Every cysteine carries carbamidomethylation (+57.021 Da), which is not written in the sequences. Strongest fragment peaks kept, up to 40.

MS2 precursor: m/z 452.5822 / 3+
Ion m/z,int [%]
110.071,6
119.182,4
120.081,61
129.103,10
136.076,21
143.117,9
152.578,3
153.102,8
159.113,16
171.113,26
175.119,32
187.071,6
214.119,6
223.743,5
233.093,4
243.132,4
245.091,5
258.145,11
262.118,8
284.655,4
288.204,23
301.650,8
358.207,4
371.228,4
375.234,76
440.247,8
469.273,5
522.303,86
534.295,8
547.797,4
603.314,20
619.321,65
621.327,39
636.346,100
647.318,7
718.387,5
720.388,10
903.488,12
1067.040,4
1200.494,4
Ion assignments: 175.119 y1+, 288.204 y2+, 375.234 y3+, 522.303 y4+, 636.346 y5+, 258.145 b2+, 371.228 b3+, 534.295 b4+, 621.327 b5+, 720.388 b6+, 358.207 y3-NH3+, 619.321 y5-NH3+, 718.387 y6-NH3+, 603.314 b5-H2O+, 214.119 VN internal, 243.132 EL internal, 262.118 NF internal, 120.081 imm(F), 136.076 imm(Y)
Suggested sequence: KELYSVNFSLR [99%]
Elemental formula: C62H98N16O18 | Precursor mass error: +0.2 ppm | Matched intensity: 78% | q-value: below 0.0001 | Source protein: Putative NorQ like ATPase (NVIE_017710, A0A060HLD6) | Location: 58-68 | Organism: Nitrososphaera viennensis | Neutral mass: 1354.725 Da

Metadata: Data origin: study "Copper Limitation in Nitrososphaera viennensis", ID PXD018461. The sample was obtained from Nitrososphaera viennensis EN76. Biomass filtered, bead-beating lysis, TRIzol protein extraction, methanol/acetone wash, in-solution Lys-C/trypsin digestion, desalting; 0.5 µg peptides on EASY-Spray C18, label-free DDA HCD on Q Exactive Plus. Conditions of this sample: strain: EN76; material: cells; treatment: copper limitation (TETA chelator); time: 13 days; extract: TRIzol protein extract. Digestion was done with trypsin. Acquisition instrument: Q Exactive Plus. Where isotope peaks gave a fragment's charge, it was converted to its singly charged m/z.